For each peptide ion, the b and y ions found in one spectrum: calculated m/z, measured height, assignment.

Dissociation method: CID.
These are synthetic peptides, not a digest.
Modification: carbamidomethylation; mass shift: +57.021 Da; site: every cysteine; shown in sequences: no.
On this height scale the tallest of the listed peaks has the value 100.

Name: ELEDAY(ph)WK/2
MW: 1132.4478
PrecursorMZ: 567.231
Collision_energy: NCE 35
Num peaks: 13
243.13 4 b2
333.19 36 y2
372.18 3 b3
446.17 20 y6 2+
487.20 3 b4
502.71 2 y7 2+
558.24 100 b5
576.22 52 y3
647.26 26 y4
762.29 57 y5
801.27 3 b6
891.33 14 y6
987.35 2 b7

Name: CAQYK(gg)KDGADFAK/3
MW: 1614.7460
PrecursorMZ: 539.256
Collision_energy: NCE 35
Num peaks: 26
218.15 3 y2
232.08 17 b2
360.13 20 b3
362.17 2 y7 2+
365.22 38 y3
383.17 1 b5 2+
426.22 27 y8 2+
447.22 6 b6 2+
480.25 9 y4
504.73 16 b7 2+
523.20 9 b4
533.24 6 b8 2+
547.29 20 y9 2+
551.28 7 y5
568.76 4 b9 2+
608.30 34 y6
626.27 17 b10 2+
628.82 64 y10 2+
692.85 100 y11 2+
699.81 4 b11 2+
723.33 38 y7
728.36 15 y12 2+
735.33 9 b12 2+
765.33 12 b5
851.43 6 y8
893.43 2 b6

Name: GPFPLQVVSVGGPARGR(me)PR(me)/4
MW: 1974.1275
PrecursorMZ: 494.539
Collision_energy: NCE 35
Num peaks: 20
155.08 3 b2
302.15 6 b3
350.88 1 y10 3+
379.89 1 y11 3+
419.26 5 y7 2+
445.94 1 y13 3+
447.77 2 y8 2+
456.30 17 y3
476.28 8 y9 2+
488.62 1 y14 3+
525.82 4 y10 2+
558.67 100 y16 3+
569.33 11 y11 2+
596.34 1 b18 3+
607.69 47 y17 3+
618.87 3 y12 2+
640.35 2 b6
668.40 2 y13 2+
732.43 1 y14 2+
739.41 2 b7

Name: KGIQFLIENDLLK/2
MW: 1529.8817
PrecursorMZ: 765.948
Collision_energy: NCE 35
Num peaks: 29
260.20 13 y2
299.21 11 b3
344.21 1 b6 2+
373.28 27 y3
400.76 2 b7 2+
427.27 10 b4
488.31 8 y4
522.30 2 b9 2+
574.33 21 b5
579.81 27 b10 2+
602.35 46 y5
616.85 1 y10 2+
636.35 7 b11 2+
673.39 2 y11 2+
687.42 48 b6
692.90 5 b12 2+
731.39 76 y6
800.50 68 b7
844.48 91 y7
929.55 39 b8
957.56 75 y8
1043.59 10 b9
1104.63 99 y9
1158.62 100 b10
1232.69 29 y10
1271.70 74 b11
1345.77 11 y11
1384.78 76 b12
1402.79 64 y12

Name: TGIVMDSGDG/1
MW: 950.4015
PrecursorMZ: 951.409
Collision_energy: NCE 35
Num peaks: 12
272.16 1 b3
335.12 3 y4
371.23 7 b4
450.15 4 y5
502.27 18 b5
581.19 43 y6
617.30 32 b6
680.26 28 y7
704.33 25 b7
761.35 19 b8
793.34 5 y8
876.38 100 b9

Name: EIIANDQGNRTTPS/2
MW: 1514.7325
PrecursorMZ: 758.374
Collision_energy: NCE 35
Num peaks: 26
243.13 2 b2
304.15 4 y3
356.22 2 b3
427.26 2 b4
541.30 2 b5
556.28 11 b10 2+
561.30 4 y5
580.77 3 y11 2+
606.80 1 b11 2+
637.31 11 y12 2+
656.33 5 b6
657.33 27 b12 2+
675.34 3 y6
693.85 1 y13 2+
705.85 6 b13 2+
732.36 7 y7
784.38 2 b7
860.42 6 y8
955.45 2 b9
975.45 6 y9
1089.49 9 y10
1111.55 7 b10
1160.53 9 y11
1212.60 7 b11
1273.61 2 y12
1313.64 100 b12

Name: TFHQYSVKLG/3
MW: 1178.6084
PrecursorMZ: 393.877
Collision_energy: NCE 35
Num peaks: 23
159.11 2 y3 2+
189.12 6 y2
208.65 2 y4 2+
249.12 11 b2
252.16 7 y5 2+
257.62 5 b4 2+
317.22 21 y3
333.69 10 y6 2+
339.16 16 b5 2+
382.67 100 b6 2+
386.18 9 b3
416.29 38 y4
466.25 67 y8 2+
496.25 4 b8 2+
503.32 63 y5
514.24 6 b4
539.79 77 y9 2+
552.80 7 b9 2+
666.38 7 y6
677.30 3 b5
764.34 1 b6
794.44 3 y7
863.40 1 b7

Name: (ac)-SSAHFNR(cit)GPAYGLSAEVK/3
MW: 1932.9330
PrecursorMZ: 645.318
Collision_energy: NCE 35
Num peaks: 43
213.09 4 b4 2+
217.08 1 b2
246.18 10 y2
286.63 5 b5 2+
288.12 5 b3
323.69 3 y6 2+
343.65 5 b6 2+
375.22 8 y3
422.19 3 b7 2+
425.18 3 b4
433.73 19 y8 2+
446.26 21 y4
450.70 20 b8 2+
469.25 3 y9 2+
499.23 29 b9 2+
517.78 38 y10 2+
533.29 29 y5
534.75 53 b10 2+
546.29 20 y11 2+
572.25 21 b5
616.28 100 b11 2+
624.83 65 y12 2+
681.85 9 y13 2+
686.29 13 b6
701.33 17 b13 2+
703.40 91 y7
744.85 29 b14 2+
755.39 12 y14 2+
780.37 7 b15 2+
823.92 6 y15 2+
843.37 14 b7
844.89 15 b16 2+
859.44 17 y16 2+
866.46 42 y8
894.42 16 b17 2+
900.40 24 b8
902.95 5 y17 2+
937.50 5 y9
1034.55 12 y10
1068.49 23 b10
1091.57 6 y11
1231.55 2 b11
1401.65 2 b13